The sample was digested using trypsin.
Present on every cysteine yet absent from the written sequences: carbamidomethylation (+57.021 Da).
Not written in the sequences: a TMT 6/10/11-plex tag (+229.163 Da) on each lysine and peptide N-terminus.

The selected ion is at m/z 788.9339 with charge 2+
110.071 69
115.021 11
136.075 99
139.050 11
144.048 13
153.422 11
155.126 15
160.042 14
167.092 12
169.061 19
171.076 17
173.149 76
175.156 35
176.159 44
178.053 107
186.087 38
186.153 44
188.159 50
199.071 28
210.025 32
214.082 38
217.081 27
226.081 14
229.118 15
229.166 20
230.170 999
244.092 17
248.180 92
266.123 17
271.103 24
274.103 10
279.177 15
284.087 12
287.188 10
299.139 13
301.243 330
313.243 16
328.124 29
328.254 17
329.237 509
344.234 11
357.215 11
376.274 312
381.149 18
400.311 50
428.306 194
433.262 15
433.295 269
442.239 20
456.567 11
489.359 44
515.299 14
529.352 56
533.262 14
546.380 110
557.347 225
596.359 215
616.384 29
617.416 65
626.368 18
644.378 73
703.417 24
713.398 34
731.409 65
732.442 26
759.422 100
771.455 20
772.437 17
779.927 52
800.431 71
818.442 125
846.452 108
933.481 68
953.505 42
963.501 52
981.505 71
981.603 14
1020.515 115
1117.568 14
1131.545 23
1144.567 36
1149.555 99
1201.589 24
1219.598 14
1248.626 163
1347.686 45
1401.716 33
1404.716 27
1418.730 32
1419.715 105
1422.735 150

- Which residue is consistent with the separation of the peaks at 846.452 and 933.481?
  The observed gap, 87.029, agrees with the residue mass of serine (S), 87.032.

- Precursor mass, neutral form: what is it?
  That works out to 1575.853 Da: (m/z − 1.00728) × 2.

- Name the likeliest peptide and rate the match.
  VVESSSYYGK
Conf.: 0.99
Next best: n/a

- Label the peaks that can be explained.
  tag ion = 230.17 | b1 = 329.24 | a1 = 301.24 | y1 = 376.27 | y2 = 433.30 | b3 = 557.35 | y3 = 596.36 | b2 = 428.31 | y9 = 1248.63 | b6 = 818.44 | y7 = 1020.52 | y5 = 846.45 | y4 = 759.42 | imm(Y) = 136.08 | y8 = 1149.56 | b4 = 644.38 | b6-H2O = 800.43 | b7 = 981.51 | y6 = 933.48 | b5 = 731.41 | a3 = 529.35 | parent-H2O++ = 779.93 | b7-H2O = 963.50 | a2 = 400.31 | a7 = 953.51 | b8 = 1144.57 | b5-H2O = 713.40 | a4 = 616.38 | int ES-H2O = 199.07 | int ES = 217.08 | a5 = 703.42 | b9 = 1201.59 | y8-H2O = 1131.55 | b4-H2O = 626.37 | int VE = 229.12

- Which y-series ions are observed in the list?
  y1, y2, y3, y4, y5, y6, y7, y8 and y9.